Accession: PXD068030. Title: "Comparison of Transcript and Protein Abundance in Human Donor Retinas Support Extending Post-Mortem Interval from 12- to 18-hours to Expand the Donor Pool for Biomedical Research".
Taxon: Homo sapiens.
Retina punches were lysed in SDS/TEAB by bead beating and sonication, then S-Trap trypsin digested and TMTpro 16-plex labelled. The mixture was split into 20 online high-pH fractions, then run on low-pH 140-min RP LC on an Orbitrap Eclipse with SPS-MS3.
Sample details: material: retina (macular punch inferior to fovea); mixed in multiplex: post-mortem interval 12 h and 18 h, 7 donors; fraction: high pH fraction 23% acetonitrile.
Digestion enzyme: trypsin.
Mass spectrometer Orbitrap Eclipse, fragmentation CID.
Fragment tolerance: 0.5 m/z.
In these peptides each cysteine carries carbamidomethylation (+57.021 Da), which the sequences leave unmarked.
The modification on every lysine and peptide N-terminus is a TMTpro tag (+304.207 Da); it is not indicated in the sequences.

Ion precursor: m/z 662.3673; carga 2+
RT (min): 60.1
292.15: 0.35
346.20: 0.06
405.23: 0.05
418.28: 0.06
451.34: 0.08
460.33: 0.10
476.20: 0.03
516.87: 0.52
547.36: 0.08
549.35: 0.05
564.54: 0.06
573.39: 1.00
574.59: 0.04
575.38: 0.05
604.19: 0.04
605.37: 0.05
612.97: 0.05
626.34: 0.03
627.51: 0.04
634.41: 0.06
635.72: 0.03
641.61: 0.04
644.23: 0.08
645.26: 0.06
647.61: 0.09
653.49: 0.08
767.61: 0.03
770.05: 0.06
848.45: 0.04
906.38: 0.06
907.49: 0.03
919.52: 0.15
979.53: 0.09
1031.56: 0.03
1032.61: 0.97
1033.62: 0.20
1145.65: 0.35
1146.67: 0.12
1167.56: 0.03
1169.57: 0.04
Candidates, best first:
  ITQSNAILC | 99%
Elemental formula: C50[13C]7H99N13[15N]2O18S; Theoretical neutral mass: 1322.7189 Da; Error: +0.9 ppm; Backbone bonds with an ion: 6 of 8; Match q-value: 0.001; Measured neutral mass: 1322.720 Da; Termini: one end was not made by the enzyme; Residues whose order the peaks leave open: T2-Q3, S4-N5
Explained peaks: y2 (292.15) | y3 (405.23) | b1 (418.28) | y4 (476.20) | b3 (647.61) | precursor-18^2 (653.49) | b5 (848.45) | y8 (906.38) | y8 M+1 (907.49) | b6 (919.52) | b7 (1032.61) | b7 M+1 (1033.62) | b8 (1145.65) | b8 M+1 (1146.67)